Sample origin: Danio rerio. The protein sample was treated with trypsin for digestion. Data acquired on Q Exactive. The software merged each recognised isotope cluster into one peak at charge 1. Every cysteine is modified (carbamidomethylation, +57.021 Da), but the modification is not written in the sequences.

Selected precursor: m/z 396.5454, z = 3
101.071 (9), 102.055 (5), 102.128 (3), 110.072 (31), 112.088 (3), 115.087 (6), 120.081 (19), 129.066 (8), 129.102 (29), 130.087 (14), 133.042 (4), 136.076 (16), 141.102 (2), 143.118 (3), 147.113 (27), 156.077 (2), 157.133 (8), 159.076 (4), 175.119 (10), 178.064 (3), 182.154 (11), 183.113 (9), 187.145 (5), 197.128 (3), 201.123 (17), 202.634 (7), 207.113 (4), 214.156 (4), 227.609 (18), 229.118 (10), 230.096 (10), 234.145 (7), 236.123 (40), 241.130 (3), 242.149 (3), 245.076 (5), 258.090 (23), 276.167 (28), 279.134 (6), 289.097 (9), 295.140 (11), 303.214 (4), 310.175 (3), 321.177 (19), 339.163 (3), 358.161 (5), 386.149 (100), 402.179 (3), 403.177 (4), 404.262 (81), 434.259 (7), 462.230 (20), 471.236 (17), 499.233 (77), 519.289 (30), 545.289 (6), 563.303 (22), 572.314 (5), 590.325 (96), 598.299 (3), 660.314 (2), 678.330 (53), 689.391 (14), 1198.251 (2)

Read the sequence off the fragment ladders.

The uncharged mass of the precursor at m/z 396.5454 (3+) is 1186.614 Da.

Series: y; read from: C-terminus; start: water plus a proton (19.018):
y1 147.113: +128.095 = K
y2 303.214: +156.101 = R
y3 404.262: +101.048 = T
y4 519.289: +115.027 = D
y5 590.325: +71.036 = A
y6 689.391: +99.066 = V
Intact peptide (MH+) less the final y ion: 498.23 = a stretch of undetermined residues

b series (read from the N-terminus; start 1.007, a proton):
b2 258.090: +257.083 = a gap that could be C(+57.02) + P, or E + Q
b3 386.149: +128.059 = Q
b4 499.233: +113.084 = L/I
b5 598.299: +99.066 = V

From these steps alone: [257.083 Da]QLVADTRK. Mass does not tell L from I, so L stands for either.

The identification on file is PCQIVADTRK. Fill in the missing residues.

Gap 257.083 -> PC[+57.0215] (257.083)
Total: 1186.613 Da calculated, 1186.614 Da from the precursor.

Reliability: 0.99
Labelled peaks:
mz,ion
101.071,immonium Q
112.088,immonium R-NH3
129.102,y1-H2O
130.087,y1-NH3
133.042,immonium C(cam)
147.113,y1
202.634,y3 2+
214.156,int QI-CO
230.096,a2
242.149,int QI
258.090,b2
289.097,int CQ
303.214,y2
386.149,b3
402.179,int CQI
404.262,y3
471.236,a4
499.233,b4
519.289,y4
572.314,y5-H2O
590.325,y5
598.299,b5
689.391,y6